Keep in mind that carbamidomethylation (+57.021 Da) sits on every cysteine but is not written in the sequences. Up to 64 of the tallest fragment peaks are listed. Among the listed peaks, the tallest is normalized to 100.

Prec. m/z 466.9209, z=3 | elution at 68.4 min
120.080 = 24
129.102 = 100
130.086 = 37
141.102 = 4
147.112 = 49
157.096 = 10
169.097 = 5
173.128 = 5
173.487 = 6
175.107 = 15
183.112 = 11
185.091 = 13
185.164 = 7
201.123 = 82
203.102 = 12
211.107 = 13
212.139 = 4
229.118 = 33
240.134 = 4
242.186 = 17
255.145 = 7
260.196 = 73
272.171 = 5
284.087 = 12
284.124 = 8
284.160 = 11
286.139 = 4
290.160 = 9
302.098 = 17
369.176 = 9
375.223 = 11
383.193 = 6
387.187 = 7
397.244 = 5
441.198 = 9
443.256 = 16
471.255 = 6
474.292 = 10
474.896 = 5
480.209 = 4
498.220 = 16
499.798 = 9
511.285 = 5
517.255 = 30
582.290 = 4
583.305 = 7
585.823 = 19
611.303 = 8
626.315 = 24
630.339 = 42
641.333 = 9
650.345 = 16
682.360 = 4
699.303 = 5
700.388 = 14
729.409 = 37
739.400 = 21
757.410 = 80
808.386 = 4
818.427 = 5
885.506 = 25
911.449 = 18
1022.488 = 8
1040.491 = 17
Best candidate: VEGDIKGPEVDIK [weak] / VEGDLKGPEVDIK [weak] / VEGDLKGPDIDIK [very weak]
Explained peaks for the first candidate: 129.10 is y1-H2O+, 130.09 is y1-NH3+, 147.11 is y1+, 201.12 is a2+, 211.11 is b2-H2O+, 229.12 is b2+, 242.19 is y2-H2O+, 260.20 is y2+, 284.09 is int. EGD-H2O, 284.12 is int. GPE, 286.14 is b3+, 302.10 is int. EGD, 375.22 is y3+, 383.19 is int. GPEV, 441.20 is int. PEVD, 443.26 is y8++, 474.29 is y4+, 499.80 is y9++, 585.82 is y11++, 641.33 is y12-H2O++, 650.35 is y12++, 700.39 is y6+, 739.40 is y7-H2O+, 757.41 is y7+, 885.51 is y8+

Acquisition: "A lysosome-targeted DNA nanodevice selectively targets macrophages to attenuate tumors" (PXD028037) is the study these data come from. organism=Mus musculus. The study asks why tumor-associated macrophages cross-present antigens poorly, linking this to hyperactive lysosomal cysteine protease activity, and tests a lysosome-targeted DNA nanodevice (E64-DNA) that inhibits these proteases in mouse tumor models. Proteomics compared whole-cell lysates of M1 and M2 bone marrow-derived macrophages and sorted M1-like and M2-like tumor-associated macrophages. Cleaved with trypsin. Instrument used: Orbitrap Fusion Lumos. Fragmentation used: HCD.